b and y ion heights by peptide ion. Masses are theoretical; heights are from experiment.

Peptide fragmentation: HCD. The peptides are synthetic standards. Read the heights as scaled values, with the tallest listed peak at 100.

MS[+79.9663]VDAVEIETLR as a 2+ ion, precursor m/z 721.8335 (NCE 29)
175.12: 12 = y1
288.20: 3 = y2
299.05: 9 = b2
389.25: 9 = y3
513.14: 4 = b4
518.29: 28 = y4
631.38: 27 = y5
760.42: 100 = y6
859.49: 56 = y7
930.53: 39 = y8
1045.55: 67 = y9
1144.62: 12 = y10

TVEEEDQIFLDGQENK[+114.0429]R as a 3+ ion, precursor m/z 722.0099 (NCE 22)
175.12: 4 = y1
201.12: 41 = b2
330.17: 6 = b3
423.21: 6 = y6²⁺
459.21: 2 = b4
480.73: 11 = y7²⁺
531.30: 4 = y3
537.27: 16 = y8²⁺
610.80: 15 = y9²⁺
660.34: 6 = y4
667.35: 14 = y10²⁺
731.38: 4 = y11²⁺
788.40: 6 = y5
788.89: 6 = y12²⁺
831.34: 6 = b7
845.42: 11 = y6
853.41: 13 = y13²⁺
917.93: 17 = y14²⁺
944.42: 15 = b8
960.45: 45 = y7
982.45: 100 = y15²⁺
1073.53: 16 = y8
1091.49: 4 = b9
1220.60: 15 = y9
1333.69: 4 = y10

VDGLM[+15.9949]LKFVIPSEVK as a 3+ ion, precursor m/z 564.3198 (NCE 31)
147.11: 14 = y1
215.10: 25 = b2
246.18: 19 = y2
272.12: 5 = b3
280.16: 14 = y5²⁺
375.22: 2 = y3
385.21: 6 = b4
460.75: 2 = b8²⁺
462.26: 5 = y4
510.28: 2 = b9²⁺
559.31: 98 = y5
645.33: 3 = b6
653.88: 13 = y11²⁺
672.39: 23 = y6
710.42: 5 = y12²⁺
723.39: 2 = b13²⁺
738.93: 72 = y13²⁺
771.46: 10 = y7
773.42: 6 = b7
796.44: 100 = y14²⁺
918.53: 29 = y8
920.49: 18 = b8
1019.56: 13 = b9
1046.62: 9 = y9
1132.64: 2 = b10
1159.71: 5 = y10

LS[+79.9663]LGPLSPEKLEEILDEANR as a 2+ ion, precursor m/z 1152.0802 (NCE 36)
175.12: 18 = y1
289.16: 5 = y2
360.20: 20 = y3
489.24: 69 = y4
604.27: 19 = y5
665.35: 7 = y11²⁺
717.35: 22 = y6
778.40: 28 = y13²⁺
821.92: 21 = y14²⁺
830.44: 22 = y7
926.99: 35 = y16²⁺
955.50: 27 = y17²⁺
959.48: 28 = y8
1012.04: 4 = y18²⁺
1088.52: 45 = y9
1102.55: 6 = b10
1201.61: 49 = y10
1329.70: 25 = y11
1458.74: 11 = y12
1555.80: 100 = y13
1642.83: 26 = y14

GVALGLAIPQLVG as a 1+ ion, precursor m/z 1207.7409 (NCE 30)
228.13: 11 = b3
288.19: 3 = y3
341.22: 17 = b4
398.24: 16 = b5
416.25: 3 = y4
511.32: 28 = b6
513.30: 91 = y5
582.36: 100 = b7
626.39: 11 = y6
695.45: 18 = b8
792.50: 2 = b9
920.56: 6 = b10
1033.64: 2 = b11

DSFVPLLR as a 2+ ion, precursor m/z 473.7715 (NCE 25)
175.12: 1 = y1
203.07: 6 = b2
249.67: 8 = y4²⁺
299.21: 2 = y5²⁺
350.13: 22 = b3
449.20: 7 = b4
498.34: 100 = y4
597.41: 18 = y5
744.48: 12 = y6

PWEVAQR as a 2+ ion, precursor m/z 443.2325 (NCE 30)
175.12: 8 = y1
284.14: 27 = b2
303.18: 2 = y2
374.21: 14 = y3
394.71: 2 = y6²⁺
413.18: 10 = b3
473.28: 33 = y4
512.25: 2 = b4
602.33: 100 = y5
788.40: 83 = y6

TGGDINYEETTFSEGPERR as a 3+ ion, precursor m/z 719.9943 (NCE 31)
159.08: 16 = b2
166.11: 2 = y2²⁺
175.12: 5 = y1
216.10: 8 = b3
307.67: 3 = y5²⁺
331.12: 29 = b4
331.22: 5 = y2
415.71: 1 = y7²⁺
444.21: 4 = b5
489.24: 2 = y8²⁺
539.77: 2 = y9²⁺
590.29: 9 = y10²⁺
614.34: 7 = y5
654.81: 15 = y11²⁺
719.33: 45 = y12²⁺
800.87: 51 = y13²⁺
857.89: 100 = y14²⁺
914.43: 37 = y15²⁺
971.94: 14 = y16²⁺
992.43: 2 = b18²⁺
1000.45: 31 = y17²⁺
1028.96: 25 = y18²⁺

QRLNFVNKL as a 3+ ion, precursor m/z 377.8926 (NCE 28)
132.10: 15 = y1
143.09: 2 = b2²⁺
237.16: 3 = y4²⁺
256.65: 8 = b4²⁺
260.20: 44 = y2
285.17: 20 = b2
310.69: 4 = y5²⁺
330.18: 6 = b5²⁺
374.24: 92 = y3
398.25: 20 = b3
473.31: 34 = y4
500.79: 5 = b8²⁺
502.31: 4 = y8²⁺
512.29: 100 = b4
620.38: 11 = y5
659.36: 44 = b5
734.42: 2 = y6
758.43: 6 = b6
872.47: 4 = b7